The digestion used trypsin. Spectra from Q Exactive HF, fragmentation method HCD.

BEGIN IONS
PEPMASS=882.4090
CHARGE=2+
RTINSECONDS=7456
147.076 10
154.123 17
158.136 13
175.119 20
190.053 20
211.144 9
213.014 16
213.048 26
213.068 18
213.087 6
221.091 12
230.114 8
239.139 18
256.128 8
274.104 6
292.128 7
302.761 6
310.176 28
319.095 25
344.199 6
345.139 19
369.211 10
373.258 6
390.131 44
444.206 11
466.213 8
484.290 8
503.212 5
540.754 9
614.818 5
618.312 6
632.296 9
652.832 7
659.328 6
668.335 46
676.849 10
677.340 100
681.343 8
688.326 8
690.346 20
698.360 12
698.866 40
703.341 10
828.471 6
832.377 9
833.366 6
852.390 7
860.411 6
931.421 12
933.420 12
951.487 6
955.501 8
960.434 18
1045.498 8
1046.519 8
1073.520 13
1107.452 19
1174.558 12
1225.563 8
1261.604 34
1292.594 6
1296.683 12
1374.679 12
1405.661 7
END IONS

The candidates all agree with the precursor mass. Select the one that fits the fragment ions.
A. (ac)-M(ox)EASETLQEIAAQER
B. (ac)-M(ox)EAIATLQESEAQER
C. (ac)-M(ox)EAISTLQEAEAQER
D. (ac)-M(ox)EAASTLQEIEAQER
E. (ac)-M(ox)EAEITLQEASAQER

Pick C, (ac)-M(ox)EAISTLQEAEAQER.

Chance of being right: 0.99
Identified fragments:
175.119  y1
632.296  y5
703.341  y6
832.377  y7
960.434  y8
1073.520  y9
1174.558  y10
1261.604  y11
1374.679  y12
190.053  b1
319.095  b2
390.131  b3
503.212  b4